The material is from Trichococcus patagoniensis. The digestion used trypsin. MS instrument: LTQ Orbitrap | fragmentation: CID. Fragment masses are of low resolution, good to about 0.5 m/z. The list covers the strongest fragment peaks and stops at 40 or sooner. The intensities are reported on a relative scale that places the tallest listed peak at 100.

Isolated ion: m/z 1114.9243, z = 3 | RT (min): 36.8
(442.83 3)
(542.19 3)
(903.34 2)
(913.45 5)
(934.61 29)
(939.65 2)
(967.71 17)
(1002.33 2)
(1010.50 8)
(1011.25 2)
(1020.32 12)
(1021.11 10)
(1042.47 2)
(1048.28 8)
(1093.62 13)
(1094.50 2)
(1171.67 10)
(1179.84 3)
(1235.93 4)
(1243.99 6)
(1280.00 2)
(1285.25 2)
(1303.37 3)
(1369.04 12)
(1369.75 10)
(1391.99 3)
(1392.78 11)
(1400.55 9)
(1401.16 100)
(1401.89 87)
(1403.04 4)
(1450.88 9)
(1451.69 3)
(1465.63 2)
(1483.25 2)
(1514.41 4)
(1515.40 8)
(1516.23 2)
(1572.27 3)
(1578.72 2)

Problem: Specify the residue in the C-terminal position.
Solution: It is lysine (K).

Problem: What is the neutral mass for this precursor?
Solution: (m/z − 1.00728) × 3 = 3341.751 Da.

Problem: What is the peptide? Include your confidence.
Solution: SLIEVPM(ox)SESTIPHKVIGSFC(cam)GGNVMLKPAK
Estimated probability: 99%
Also possible: -

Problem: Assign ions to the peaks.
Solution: 542.19 b5+; 934.61 y26+++; 939.65 b17++; 967.71 b18++ or y27+++; 1002.33 b9+; 1010.50 y28+++; 1020.32 y19++; 1048.28 y29+++; 1235.93 y23++; 1303.37 b12+; 1391.99 y26-H2O++; 1392.78 y26-NH3++; 1400.55 b13+; 1401.16 y26++; 1450.88 y27++ or b27++; 1465.63 y14+; 1514.41 b28++; 1515.40 y28++; 1578.72 y15+

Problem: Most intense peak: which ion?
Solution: m/z 1401.16 is assigned as y26++, that is, the last 26 residues (PMSESTIPHKVIGSFCGGNVMLKPAK), charge 2+.